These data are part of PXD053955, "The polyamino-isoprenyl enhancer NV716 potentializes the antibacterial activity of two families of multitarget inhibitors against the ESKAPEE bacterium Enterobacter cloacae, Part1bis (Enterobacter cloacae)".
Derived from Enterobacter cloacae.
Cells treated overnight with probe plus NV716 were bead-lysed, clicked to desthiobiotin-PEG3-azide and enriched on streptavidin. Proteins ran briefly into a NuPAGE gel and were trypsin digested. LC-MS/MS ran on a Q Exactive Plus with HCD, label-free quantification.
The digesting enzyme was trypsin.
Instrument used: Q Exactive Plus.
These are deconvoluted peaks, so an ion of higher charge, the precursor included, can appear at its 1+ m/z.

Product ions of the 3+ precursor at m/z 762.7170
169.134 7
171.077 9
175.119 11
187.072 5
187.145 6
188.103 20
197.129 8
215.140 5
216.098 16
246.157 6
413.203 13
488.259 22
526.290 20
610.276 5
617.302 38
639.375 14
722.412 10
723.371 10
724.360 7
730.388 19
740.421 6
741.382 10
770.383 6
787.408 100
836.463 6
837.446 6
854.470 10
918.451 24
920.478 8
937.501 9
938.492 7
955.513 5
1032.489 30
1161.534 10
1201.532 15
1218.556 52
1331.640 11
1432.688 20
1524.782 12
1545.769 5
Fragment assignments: 175.12 y1+, 246.16 y2+, 488.26 y4+, 617.30 y5+, 730.39 y6+, 787.41 y7+, 918.45 y8+, 1032.49 y9+, 1161.53 y10+, 1218.56 y11+, 1331.64 y12+, 1432.69 y13+, 1545.77 y14+, 216.10 b2+, 741.38 b7+, 854.47 b8+, 955.51 b9+, 770.38 y7-NH3+, 1201.53 y11-NH3+, 723.37 b7-H2O+, 724.36 b7-NH3+, 937.50 b9-H2O+, 938.49 b9-NH3+, 188.10 a2+, 169.13 internal PV-CO, 187.07 internal GE, 187.15 internal IT-CO, 197.13 internal PV, 215.14 internal IT, 413.20 internal PVSE, 526.29 internal PVSEL, 639.38 internal PVSELI
ID: NTPVSELITLGENMGLENQAR [firm, 99%]
Modifications: none; Chemical formula: C95H160N28O35S; Theoretical neutral mass: 2285.1322 Da; Error: -1.3 ppm; Matched intensity: 90%; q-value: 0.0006; Protein's organism: Enterobacter cloacae; Residues the ladder does not order: N1-T2, P3-L7, N18-Q19